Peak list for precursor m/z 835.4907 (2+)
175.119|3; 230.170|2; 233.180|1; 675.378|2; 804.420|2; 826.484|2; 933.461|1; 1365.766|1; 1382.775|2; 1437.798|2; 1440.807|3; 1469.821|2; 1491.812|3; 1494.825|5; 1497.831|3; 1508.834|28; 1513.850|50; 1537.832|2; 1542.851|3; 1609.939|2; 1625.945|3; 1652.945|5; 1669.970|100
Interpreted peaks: 175.119 y1, 675.378 y6, 804.420 y7, 933.461 y8, 1382.775 b7, 826.484 precursor-H2O++, 1669.970 precursor
Sequences that fit:
#1 (+304.21)-K(+304.21)EEQTGTLR - highly likely, 90%
Molecular formula: C59[13C]14H126N16[15N]4O23
Monoisotopic mass: 1668.9656 Da
Precursor error: +0.8 ppm
Backbone bonds with an ion: 5 of 8
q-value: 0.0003
From protein: Talin-1 isoform X1 (TLN1, A0A9F2WIY9)
Organism: Python bivittatus
Observed mass: 1668.967 Da
Residues the ladder does not order: Q4-T7

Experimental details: The sample originates from Python bivittatus. The peptides result from digestion with trypsin. Spectra from Q Exactive HF-X. Multiply charged fragments may be listed at their singly charged m/z, since the data were charge-deconvoluted.